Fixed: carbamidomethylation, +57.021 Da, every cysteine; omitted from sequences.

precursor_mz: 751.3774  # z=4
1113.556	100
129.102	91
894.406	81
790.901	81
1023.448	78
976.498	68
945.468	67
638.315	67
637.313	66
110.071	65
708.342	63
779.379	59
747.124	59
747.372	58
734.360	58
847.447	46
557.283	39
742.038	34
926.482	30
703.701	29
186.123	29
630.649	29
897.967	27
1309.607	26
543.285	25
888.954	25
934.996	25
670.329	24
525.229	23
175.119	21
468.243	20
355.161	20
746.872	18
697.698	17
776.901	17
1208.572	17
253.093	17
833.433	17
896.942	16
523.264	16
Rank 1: NGPYRQLFHPEQLITGKEDAANNYAR
Confidence in the match: confident
Monoisotopic mass: 3001.4795 Da
Protein match: Tubulin alpha-4A chain (TUBA4A, P68366)
Protein's organism: Homo sapiens
Fragment matches: 1113.556 [b9], 894.406 [y8], 790.901 [b13²⁺], 1023.448 [y9], 976.498 [b8], 945.468 [y17²⁺], 110.071 [H immonium], 708.342 [y6], 779.379 [y7], 747.124 [precursor-NH3⁴⁺], 747.372 [precursor-NH3⁴⁺ 13C], 734.360 [b12²⁺], 847.447 [b14²⁺], 557.283 [b9²⁺], 742.038 [b19³⁺], 926.482 [b16²⁺], 703.701 [b18³⁺], 186.123 [internal GK], 630.649 [y17³⁺], 897.967 [b15²⁺], 1309.607 [y12], 888.954 [b15-H2O²⁺], 670.329 [b11²⁺], 175.119 [y1], 468.243 [internal PEQL], 355.161 [internal PEQ], 746.872 [precursor-H2O⁴⁺], 1208.572 [y11], 896.942 [y16²⁺], 523.264 [y4]

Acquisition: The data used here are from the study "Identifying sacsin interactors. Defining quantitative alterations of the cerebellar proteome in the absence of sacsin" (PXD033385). Species in the dataset: Homo sapiens and Mus musculus. Experimental condition: strain: C57BL/6; material: cerebellum; genotype: Sacs knockout; extract: whole tissue lysate (8 M urea); method: Orbitrap Exploris 480. Protease used: trypsin. The experiment used HCD for fragmentation.